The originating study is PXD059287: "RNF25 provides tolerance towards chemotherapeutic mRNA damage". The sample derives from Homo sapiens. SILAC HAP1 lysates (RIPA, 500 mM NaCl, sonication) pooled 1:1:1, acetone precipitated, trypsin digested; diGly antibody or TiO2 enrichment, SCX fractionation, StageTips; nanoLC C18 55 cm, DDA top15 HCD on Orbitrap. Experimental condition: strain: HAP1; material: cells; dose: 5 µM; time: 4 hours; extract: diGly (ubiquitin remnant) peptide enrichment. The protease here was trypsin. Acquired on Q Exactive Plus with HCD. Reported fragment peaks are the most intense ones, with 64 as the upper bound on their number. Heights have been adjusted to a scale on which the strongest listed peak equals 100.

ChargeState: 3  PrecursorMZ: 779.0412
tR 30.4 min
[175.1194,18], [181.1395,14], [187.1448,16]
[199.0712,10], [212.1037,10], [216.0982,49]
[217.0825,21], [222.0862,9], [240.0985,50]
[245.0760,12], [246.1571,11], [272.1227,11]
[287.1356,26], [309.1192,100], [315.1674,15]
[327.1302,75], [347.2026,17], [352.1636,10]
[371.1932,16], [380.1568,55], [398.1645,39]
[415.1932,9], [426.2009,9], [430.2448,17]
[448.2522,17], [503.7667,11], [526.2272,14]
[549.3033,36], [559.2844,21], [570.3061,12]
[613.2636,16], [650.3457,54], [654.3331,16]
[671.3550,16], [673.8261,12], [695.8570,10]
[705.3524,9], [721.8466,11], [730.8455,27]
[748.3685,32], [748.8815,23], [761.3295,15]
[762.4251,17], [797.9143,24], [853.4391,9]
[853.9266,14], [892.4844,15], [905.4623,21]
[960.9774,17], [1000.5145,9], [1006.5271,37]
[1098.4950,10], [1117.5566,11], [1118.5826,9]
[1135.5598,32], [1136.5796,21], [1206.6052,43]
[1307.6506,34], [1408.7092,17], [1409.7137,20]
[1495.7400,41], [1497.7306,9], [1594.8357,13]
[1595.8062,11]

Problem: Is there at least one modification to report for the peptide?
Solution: Yes, this peptide has cyclisation to pyroglutamate on the N-terminus and a diglycine remnant of ubiquitin on K15.

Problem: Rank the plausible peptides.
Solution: [Gln->pyro-Glu]-QQSAQSQVSTTAENK[GG]TTTTAR
Assignment confidence: almost certain, 99%

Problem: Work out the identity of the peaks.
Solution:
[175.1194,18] y1, [181.1395,14] n/a, [187.1448,16] n/a
[199.0712,10] n/a, [212.1037,10] a2, [216.0982,49] internal QS
[217.0825,21] n/a, [222.0862,9] b2-H2O, [240.0985,50] b2
[245.0760,12] n/a, [246.1571,11] y2, [272.1227,11] n/a
[287.1356,26] internal QSA, [309.1192,100] b3-H2O, [315.1674,15] internal SQV
[327.1302,75] b3, [347.2026,17] y3, [352.1636,10] n/a
[371.1932,16] n/a, [380.1568,55] b4-H2O, [398.1645,39] b4
[415.1932,9] internal QSAQ, [426.2009,9] n/a, [430.2448,17] y4-H2O
[448.2522,17] y4, [503.7667,11] y8++, [526.2272,14] b5
[549.3033,36] y5, [559.2844,21] y9-H2O++, [570.3061,12] n/a
[613.2636,16] b6, [650.3457,54] y6, [654.3331,16] y11++
[671.3550,16] n/a, [673.8261,12] n/a, [695.8570,10] y12-H2O++
[705.3524,9] n/a, [721.8466,11] n/a, [730.8455,27] n/a
[748.3685,32] y13++, [748.8815,23] n/a, [761.3295,15] n/a
[762.4251,17] n/a, [797.9143,24] y14++, [853.4391,9] n/a
[853.9266,14] n/a, [892.4844,15] y7, [905.4623,21] y16++
[960.9774,17] y17-NH3++, [1000.5145,9] n/a, [1006.5271,37] y8
[1098.4950,10] n/a, [1117.5566,11] y9-H2O, [1118.5826,9] n/a
[1135.5598,32] y9, [1136.5796,21] n/a, [1206.6052,43] y10
[1307.6506,34] y11, [1408.7092,17] y12, [1409.7137,20] y12 13C
[1495.7400,41] y13, [1497.7306,9] n/a, [1594.8357,13] n/a
[1595.8062,11] n/a

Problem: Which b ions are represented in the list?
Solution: b2, b3, b4, b5 and b6.

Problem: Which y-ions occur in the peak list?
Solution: y1, y2, y3, y4, y5, y6, y7, y8, y9, y10, y11, y12, y13, y14 and y16.

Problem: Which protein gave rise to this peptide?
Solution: RNA cytidine acetyltransferase (NAT10, Q9H0A0), residues 433 to 453.

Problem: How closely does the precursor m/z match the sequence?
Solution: The theoretical m/z is 779.0422, which gives an error of -1.3 ppm.